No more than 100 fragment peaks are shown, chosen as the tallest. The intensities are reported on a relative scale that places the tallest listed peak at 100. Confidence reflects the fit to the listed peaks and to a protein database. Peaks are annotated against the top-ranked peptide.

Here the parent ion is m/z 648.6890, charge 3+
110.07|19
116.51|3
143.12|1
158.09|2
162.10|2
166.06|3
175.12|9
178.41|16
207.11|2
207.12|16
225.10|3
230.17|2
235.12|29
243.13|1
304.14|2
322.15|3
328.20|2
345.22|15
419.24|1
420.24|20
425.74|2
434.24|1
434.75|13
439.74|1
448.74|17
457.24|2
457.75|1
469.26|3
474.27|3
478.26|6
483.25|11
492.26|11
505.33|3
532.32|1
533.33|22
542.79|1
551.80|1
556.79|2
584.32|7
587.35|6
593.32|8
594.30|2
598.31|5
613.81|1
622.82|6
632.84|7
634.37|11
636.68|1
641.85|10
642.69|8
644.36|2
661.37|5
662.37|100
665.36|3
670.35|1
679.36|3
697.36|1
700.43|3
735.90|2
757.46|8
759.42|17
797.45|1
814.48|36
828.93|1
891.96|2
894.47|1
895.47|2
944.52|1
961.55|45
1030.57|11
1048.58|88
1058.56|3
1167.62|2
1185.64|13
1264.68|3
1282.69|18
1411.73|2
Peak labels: 110.07 (H immonium); 158.09 (y1-NH3); 175.12 (y1); 207.12 (int. PH-CO); 225.10 (int. HS); 235.12 (int. PH); 243.13 (int. LE); 304.14 (int. PHS-H2O); 322.15 (int. PHS); 328.20 (y3-NH3); 345.22 (y3); 420.24 (b1); 439.74 (b5-H2O^2); 448.74 (b5^2); 457.24 (y4-NH3); 474.27 (y4); 483.25 (b6-H2O^2); 492.26 (b6^2); 505.33 (a2); 533.33 (b2); 556.79 (b7-H2O^2); 584.32 (y11-H2O^2); 587.35 (y5); 593.32 (y11^2); 594.30 (b8^2); 613.81 (b9-H2O^2); 622.82 (b9^2); 632.84 (y12-H2O^2); 634.37 (a3); 641.85 (y12^2); 642.69 (prec-H2O^3); 644.36 (b3-H2O); 662.37 (b3); 670.35 (b10-H2O^2); 679.36 (b10^2); 697.36 (y13-H2O^2); 700.43 (y6); 735.90 (b11^2); 757.46 (y7); 759.42 (b4); 797.45 (y8-NH3); 814.48 (y8); 828.93 (b13^2); 944.52 (y9-NH3); 961.55 (y9); 1030.57 (y10-H2O); 1048.58 (y10); 1167.62 (y11-H2O); 1185.64 (y11); 1264.68 (y12-H2O); 1282.69 (y12); 1411.73 (y13)
Best hit: [+304.2071]-DLEPHSFGGLLEGIR - almost certain
Modified residues: a TMTpro tag on the N-terminus | Chemical formula: C81[13C]7H139N21[15N]2O26 | Matched intensity: 88% | Backbone bonds with an ion: 14 of 14 | Protein match: TSC22 domain family protein 4 (TSC22D4, Q9Y3Q8) | Location: 99-113 | Neutral mass: 1943.045 Da | Order not shown by the fragments: none

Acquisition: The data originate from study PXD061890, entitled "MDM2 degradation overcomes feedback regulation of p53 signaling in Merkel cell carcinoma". Sampled organism(s): Homo sapiens. Cleavage enzyme: trypsin. The instrument was Orbitrap Fusion Lumos, and the fragmentation method was HCD.